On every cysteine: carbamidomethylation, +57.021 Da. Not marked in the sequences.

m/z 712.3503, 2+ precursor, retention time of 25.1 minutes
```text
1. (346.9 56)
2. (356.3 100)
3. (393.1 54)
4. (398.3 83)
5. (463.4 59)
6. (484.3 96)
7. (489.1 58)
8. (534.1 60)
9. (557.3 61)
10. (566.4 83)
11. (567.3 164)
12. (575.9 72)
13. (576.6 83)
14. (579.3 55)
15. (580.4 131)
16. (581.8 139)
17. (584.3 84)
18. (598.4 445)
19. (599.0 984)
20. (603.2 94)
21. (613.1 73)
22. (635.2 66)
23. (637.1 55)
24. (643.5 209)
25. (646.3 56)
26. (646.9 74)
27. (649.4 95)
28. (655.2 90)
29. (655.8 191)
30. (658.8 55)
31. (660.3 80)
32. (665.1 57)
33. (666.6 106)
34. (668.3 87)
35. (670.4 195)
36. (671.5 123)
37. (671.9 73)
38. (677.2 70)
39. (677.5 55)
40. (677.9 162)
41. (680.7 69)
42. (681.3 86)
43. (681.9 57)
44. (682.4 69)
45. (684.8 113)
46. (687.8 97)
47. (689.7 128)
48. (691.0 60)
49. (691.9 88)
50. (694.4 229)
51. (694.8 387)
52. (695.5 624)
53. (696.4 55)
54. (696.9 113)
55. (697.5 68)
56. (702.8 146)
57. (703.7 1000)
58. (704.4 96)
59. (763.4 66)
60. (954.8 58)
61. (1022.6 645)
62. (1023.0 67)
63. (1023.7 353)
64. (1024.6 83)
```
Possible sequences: {"ASDKPLTSCGPYK": 0.98}
Modifications: only the fixed ones
Elemental formula: C61H98N16O21S
Monoisotopic mass: 1422.6813 Da
Mass error: +3.3 ppm
Intensity explained: 19%
Cleavages seen: 4 of 12
Ions assigned: 356.3 y6^2, 463.4 y8^2, 1022.6 y9, 575.9 y10^2, 703.7 p-18^2

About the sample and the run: Species sampled: Arabidopsis thaliana. Sample details: strain: Col-0; material: seedlings; time: 12 days growth; extract: Strep-Tactin affinity purification of TST-AGO1 complexes. The peptides come from proteins digested with trypsin. Acquisition details: instrument Orbitrap Fusion, fragmentation CID. Expect fragment mass errors of up to 0.5 m/z.